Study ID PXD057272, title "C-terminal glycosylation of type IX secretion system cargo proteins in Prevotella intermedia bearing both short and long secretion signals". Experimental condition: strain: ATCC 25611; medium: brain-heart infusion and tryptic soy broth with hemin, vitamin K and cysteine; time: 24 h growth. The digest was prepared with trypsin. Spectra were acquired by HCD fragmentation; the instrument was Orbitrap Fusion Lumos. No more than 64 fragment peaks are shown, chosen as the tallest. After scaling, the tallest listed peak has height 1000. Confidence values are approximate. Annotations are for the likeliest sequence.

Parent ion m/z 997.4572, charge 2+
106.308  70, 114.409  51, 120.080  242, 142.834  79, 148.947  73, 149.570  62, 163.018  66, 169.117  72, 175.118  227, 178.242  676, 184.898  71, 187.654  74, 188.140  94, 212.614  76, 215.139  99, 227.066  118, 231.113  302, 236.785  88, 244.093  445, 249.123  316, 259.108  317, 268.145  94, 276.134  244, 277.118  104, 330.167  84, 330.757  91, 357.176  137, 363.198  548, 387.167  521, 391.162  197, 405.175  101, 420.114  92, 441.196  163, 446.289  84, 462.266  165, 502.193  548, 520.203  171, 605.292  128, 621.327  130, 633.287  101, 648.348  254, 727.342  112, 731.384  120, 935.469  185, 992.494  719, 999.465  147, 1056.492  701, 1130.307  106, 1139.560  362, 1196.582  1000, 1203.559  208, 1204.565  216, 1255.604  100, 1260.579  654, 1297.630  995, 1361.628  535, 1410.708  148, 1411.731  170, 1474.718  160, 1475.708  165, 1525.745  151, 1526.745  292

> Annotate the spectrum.
175.118 (y1), 363.198 (y3), 462.266 (y4), 648.348 (y5), 999.465 (y8), 1056.492 (y9), 1203.559 (y10), 1260.579 (y11), 1361.628 (y12), 1474.718 (y13), 277.118 (b2), 405.175 (b3), 520.203 (b4), 633.287 (b5), 731.384 (y6-64), 935.469 (y8-64), 992.494 (y9-64), 1139.560 (y10-64), 1196.582 (y11-64), 1297.630 (y12-64), 1410.708 (y13-64), 1525.745 (y14-64), 259.108 (b2-18), 387.167 (b3-18), 502.193 (b4-18), 249.123 (a2), 605.292 (a5), 215.139 (int LT), 244.093 (int QD), 276.134 (int FQ), 330.167 (int DLT), 357.176 (int QDL), 391.162 (int FQD), 120.080 (imm. F), 1204.565 (y10 13C)

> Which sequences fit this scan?
EFQDLTGFGGFM[Oxidation]WVSTR, 99%

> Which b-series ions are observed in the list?
b2, b3, b4 and b5.

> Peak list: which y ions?
y1, y3, y4, y5, y8, y9, y10, y11, y12 and y13.